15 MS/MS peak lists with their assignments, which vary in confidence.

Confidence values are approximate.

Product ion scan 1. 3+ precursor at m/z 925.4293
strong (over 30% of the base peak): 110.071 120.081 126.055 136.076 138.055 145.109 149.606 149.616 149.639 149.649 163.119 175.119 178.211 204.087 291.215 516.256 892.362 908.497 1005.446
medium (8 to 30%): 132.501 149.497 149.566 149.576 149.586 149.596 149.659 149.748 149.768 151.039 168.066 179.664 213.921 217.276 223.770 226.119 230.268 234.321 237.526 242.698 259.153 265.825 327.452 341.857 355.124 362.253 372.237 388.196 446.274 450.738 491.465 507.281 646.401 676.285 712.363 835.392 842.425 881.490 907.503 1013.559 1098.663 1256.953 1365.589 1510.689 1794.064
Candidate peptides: no confident match
Neutral mass: 2773.266 Da

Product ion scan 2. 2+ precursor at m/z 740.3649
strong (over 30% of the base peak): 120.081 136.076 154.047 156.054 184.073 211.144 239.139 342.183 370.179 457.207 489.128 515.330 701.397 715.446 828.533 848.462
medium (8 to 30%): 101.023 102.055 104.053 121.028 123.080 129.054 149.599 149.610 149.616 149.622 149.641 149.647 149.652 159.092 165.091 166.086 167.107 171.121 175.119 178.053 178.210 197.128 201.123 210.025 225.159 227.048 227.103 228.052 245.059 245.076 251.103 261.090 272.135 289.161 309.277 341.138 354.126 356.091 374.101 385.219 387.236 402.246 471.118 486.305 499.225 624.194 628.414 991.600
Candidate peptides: none found
Neutral mass: 1478.715 Da

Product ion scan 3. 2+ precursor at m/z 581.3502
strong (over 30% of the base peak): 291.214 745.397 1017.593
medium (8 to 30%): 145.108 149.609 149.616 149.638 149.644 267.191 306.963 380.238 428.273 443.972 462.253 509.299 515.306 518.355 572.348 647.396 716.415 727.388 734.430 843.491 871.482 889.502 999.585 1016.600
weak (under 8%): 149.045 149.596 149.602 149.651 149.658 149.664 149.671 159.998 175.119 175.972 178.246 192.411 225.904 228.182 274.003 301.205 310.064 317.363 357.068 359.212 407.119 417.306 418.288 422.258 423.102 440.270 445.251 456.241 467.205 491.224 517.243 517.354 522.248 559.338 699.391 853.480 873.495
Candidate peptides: unidentified
Neutral mass: 1160.686 Da

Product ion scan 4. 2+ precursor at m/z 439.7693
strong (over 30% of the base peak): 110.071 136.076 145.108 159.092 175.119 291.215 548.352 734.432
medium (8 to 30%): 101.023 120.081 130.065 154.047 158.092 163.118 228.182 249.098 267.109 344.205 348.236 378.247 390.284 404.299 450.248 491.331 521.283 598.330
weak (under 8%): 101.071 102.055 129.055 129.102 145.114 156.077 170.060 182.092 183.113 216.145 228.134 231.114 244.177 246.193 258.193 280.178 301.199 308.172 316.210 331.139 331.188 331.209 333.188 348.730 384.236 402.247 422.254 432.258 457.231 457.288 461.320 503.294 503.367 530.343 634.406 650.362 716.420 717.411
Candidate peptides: unassigned
Neutral mass: 877.524 Da

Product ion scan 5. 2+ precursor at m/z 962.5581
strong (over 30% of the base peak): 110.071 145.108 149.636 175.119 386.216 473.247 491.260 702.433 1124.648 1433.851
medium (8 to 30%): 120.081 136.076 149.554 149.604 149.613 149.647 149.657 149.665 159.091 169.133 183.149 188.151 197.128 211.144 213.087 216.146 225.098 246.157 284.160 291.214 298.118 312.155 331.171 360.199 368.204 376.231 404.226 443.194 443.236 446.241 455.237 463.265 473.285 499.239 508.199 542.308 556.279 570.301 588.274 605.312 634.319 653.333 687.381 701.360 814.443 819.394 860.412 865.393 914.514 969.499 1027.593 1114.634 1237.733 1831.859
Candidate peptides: none found
Neutral mass: 1923.102 Da

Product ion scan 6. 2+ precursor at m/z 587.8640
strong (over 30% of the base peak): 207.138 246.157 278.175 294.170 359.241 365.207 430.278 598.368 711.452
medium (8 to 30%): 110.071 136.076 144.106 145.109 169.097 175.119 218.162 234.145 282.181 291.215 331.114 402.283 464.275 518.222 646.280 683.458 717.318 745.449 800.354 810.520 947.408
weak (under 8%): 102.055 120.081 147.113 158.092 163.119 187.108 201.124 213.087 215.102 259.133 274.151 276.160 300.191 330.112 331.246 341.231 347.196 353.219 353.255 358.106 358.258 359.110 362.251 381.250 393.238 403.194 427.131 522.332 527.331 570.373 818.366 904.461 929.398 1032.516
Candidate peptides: none found
Neutral mass: 1173.713 Da

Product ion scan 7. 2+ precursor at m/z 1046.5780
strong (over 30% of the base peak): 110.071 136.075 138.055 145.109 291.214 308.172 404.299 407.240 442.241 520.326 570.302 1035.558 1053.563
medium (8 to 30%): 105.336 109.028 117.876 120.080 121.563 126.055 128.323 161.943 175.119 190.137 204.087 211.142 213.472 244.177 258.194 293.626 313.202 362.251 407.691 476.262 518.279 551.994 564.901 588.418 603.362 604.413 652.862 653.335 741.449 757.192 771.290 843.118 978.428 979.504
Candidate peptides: {"[iTRAQ4plex]-YVIWSADMSHVALLAK[iTRAQ4plex]": "strong"}
PTMs: an iTRAQ 4-plex tag on the N-terminus and an iTRAQ 4-plex tag on K16 | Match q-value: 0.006 | Species: Mus musculus | Neutral mass: 2091.141 Da
Labelled peaks: 291.21 (y1) | 362.25 (y2) | 588.42 (y4) | 308.17 (b1) | 407.24 (b2) | 520.33 (b3) | 979.50 (b7) | 110.07 (imm H) | 136.08 (imm Y) | 145.11 (whole tag)

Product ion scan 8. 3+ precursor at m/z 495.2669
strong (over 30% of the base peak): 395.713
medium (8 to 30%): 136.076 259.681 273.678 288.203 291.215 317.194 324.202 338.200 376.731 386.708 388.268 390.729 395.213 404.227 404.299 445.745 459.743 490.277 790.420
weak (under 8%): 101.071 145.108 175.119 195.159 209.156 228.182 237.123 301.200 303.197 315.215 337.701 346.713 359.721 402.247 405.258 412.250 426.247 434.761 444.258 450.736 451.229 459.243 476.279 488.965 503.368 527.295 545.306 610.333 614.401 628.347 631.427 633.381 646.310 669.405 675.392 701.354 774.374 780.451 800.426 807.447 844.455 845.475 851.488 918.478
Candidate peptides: {"[iTRAQ4plex]-GLETTATYDPK[iTRAQ4plex]": "weak", "[iTRAQ4plex]-M[Oxidation]RGQAFLTFPR": "very weak"}
Neutral mass: 1482.779 Da
Labelled peaks (top candidate): 291.22 (y1) | 388.27 (y2) | 315.22 (b2) | 444.26 (b3) | 545.31 (b4) | 426.25 (b3-H2O) | 527.30 (b4-H2O) | 628.35 (b5-H2O) | 800.43 (b7-H2O) | 136.08 (imm Y) | 145.11 (whole tag)

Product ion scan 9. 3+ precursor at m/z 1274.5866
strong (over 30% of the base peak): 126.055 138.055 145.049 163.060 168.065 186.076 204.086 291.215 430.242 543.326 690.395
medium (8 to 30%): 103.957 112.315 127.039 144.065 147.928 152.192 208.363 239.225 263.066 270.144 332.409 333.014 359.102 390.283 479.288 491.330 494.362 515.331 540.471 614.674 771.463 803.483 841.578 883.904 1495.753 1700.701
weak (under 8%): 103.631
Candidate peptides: no peptide assigned
Neutral mass: 3820.738 Da

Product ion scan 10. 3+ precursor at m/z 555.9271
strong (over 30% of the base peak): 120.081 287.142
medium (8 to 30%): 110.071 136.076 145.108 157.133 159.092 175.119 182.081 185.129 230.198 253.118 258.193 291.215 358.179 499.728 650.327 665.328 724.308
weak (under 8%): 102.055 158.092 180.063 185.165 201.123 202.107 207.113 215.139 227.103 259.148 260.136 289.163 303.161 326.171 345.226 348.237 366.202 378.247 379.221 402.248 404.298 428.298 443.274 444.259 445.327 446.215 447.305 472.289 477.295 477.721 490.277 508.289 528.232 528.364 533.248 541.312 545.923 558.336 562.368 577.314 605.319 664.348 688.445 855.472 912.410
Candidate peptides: not identified
Neutral mass: 1664.759 Da

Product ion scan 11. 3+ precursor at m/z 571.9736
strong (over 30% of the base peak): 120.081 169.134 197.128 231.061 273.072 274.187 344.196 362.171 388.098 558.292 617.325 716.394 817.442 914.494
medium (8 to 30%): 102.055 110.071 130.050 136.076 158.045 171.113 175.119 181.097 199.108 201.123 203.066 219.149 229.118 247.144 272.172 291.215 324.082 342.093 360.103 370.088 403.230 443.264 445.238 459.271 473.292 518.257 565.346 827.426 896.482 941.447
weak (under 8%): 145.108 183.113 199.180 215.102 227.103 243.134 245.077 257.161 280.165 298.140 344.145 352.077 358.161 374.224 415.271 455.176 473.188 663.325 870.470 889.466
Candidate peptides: not identified
Neutral mass: 1712.899 Da

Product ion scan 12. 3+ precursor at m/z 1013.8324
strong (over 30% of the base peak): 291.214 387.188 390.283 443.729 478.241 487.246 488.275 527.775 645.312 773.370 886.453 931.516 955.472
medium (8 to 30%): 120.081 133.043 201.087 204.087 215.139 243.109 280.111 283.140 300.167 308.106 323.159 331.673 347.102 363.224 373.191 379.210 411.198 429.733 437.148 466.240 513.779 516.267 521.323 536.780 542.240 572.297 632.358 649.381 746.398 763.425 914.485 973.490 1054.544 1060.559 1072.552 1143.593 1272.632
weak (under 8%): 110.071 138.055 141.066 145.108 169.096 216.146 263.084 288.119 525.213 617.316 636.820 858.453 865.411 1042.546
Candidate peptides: not identified
Neutral mass: 3038.475 Da

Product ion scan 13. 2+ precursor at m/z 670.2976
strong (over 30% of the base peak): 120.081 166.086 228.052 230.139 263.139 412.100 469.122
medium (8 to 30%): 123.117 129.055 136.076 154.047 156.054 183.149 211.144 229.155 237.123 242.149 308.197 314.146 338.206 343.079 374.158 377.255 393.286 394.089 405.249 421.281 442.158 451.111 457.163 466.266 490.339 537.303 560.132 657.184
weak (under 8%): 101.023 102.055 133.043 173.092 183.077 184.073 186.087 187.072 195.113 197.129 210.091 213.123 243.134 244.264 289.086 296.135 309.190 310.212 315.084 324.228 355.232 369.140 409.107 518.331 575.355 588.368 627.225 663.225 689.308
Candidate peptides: unassigned
Neutral mass: 1338.581 Da

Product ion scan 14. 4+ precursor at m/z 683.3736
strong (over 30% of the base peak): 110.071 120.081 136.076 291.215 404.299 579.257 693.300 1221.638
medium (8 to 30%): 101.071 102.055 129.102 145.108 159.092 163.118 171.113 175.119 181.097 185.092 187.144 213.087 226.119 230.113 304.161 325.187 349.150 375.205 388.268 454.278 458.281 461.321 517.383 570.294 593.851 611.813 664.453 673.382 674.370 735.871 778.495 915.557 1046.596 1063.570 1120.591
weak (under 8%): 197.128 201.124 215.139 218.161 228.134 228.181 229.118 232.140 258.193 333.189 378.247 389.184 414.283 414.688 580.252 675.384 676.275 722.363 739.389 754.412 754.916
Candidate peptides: not identified
Neutral mass: 2729.465 Da

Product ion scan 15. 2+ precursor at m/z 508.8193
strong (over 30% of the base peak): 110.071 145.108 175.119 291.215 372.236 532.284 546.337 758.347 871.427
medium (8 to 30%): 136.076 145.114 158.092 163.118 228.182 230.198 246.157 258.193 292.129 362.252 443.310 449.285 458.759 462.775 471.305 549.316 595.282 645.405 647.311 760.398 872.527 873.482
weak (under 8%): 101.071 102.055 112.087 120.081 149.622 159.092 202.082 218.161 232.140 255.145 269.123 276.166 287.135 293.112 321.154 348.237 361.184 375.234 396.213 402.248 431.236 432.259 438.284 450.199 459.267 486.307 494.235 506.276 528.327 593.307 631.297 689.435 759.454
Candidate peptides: {"[iTRAQ4plex]-LNVPSAK[iTRAQ4plex]": "strong"}
PTMs: an iTRAQ 4-plex tag on the N-terminus and an iTRAQ 4-plex tag on K7 | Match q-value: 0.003 | Species: Mus musculus | Neutral mass: 1015.624 Da
Labelled peaks: 291.22 (y1) | 362.25 (y2) | 449.29 (y3) | 546.34 (y4) | 645.41 (y5) | 759.45 (y6) | 258.19 (b1) | 372.24 (b2) | 471.31 (b3) | 432.26 (y3-NH3) | 528.33 (y4-H2O) | 230.20 (a1) | 443.31 (a3) | 145.11 (whole tag)

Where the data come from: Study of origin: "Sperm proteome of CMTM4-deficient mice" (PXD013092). The biological material was derived from Mus musculus. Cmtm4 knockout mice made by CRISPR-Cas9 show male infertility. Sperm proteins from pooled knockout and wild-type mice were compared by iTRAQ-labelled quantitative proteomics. Recorded for this sample: material: sperm; itraq mix: Cmtm4 knockout and wild type. Peptides were generated by digestion with trypsin. Spectra from Q Exactive.